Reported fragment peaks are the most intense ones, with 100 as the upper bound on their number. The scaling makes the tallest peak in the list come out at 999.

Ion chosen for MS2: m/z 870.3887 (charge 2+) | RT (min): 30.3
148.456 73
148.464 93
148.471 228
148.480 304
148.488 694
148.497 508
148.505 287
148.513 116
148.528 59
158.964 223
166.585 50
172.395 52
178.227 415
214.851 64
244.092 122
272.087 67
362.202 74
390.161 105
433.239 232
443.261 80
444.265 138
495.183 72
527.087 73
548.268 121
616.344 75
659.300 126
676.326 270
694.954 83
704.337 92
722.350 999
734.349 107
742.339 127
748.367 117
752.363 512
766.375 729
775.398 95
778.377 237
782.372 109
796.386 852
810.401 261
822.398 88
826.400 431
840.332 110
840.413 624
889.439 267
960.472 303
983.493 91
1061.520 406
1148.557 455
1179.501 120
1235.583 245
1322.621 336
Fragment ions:
1148.56	y11
1061.52	y10
1322.62	y13
960.47	y9
676.33	y6
889.44	y8
1235.58	y12
433.24	y4
659.30	y6-NH3
244.09	int DGA
548.27	y5
775.40	y7
362.20	y3
272.09	b3-H2O
Proposed peptide: SSDGASSSTANVQDANTK [99%]
Formula: C66H110N22O33 | Bond coverage: 11 of 17 | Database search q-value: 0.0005 | Source protein: 17S U2 SnRNP complex component HTATSF1 (Htatsf1, Q8BGC0) | Species: Mus musculus | Neutral mass: 1738.763 Da | Termini: one end was not made by the enzyme

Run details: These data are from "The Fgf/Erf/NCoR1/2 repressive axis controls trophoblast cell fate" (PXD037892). The analysed material came from Mus musculus. Sample details: strain: TSGFP trophoblast stem cell line; material: trophoblast stem cells; genotype: Tbl1x-3xFlag overexpression; treatment: PD0325901; dose: 3 µM; extract: anti-FLAG co-immunoprecipitation of nuclear extract, on-bead digest; method: Orbitrap Fusion Lumos. The protein sample was treated with trypsin for digestion. Dissociation method: HCD.